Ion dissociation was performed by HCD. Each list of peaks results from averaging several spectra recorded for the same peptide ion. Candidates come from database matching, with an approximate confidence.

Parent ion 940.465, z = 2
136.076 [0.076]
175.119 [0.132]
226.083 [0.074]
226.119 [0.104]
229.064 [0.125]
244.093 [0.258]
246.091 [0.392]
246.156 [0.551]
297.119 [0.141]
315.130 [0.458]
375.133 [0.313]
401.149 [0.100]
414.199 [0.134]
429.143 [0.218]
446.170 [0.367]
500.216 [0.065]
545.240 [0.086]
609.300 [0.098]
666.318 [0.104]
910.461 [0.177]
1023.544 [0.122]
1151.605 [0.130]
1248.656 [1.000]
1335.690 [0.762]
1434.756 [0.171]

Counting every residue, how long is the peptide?
18 amino acid residues.

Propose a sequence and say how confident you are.
MNEAVSPGALSTLFTDAR - very high

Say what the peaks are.
y1 at 175.119, internal NE-H2O at 226.083, internal PGA at 226.119, b2-NH3 at 229.064, internal NE at 244.093, b2 at 246.091, y2 at 246.156, internal NEA-H2O at 297.119, internal NEA at 315.130, b3 at 375.133, internal NEAV at 414.199, b4-NH3 at 429.143, b4 at 446.170, b5 at 545.240, y5 at 609.300, y8 at 910.461, y9 at 1023.544, y11 at 1151.605, y12 at 1248.656, y13 at 1335.690, y14 at 1434.756

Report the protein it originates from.
Probable malonic semialdehyde reductase RutE (rutE, P75894), residues 1 to 18.

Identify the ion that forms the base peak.
Peak m/z 1248.656 -> y12: the last 12 residues (PGALSTLFTDAR), charge 1+.

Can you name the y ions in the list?
y1, y2, y5, y8, y9, y11, y12, y13 and y14.

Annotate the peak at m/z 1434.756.
For m/z 1434.756, the assignment is y14: the last 14 residues (VSPGALSTLFTDAR), charge 1+.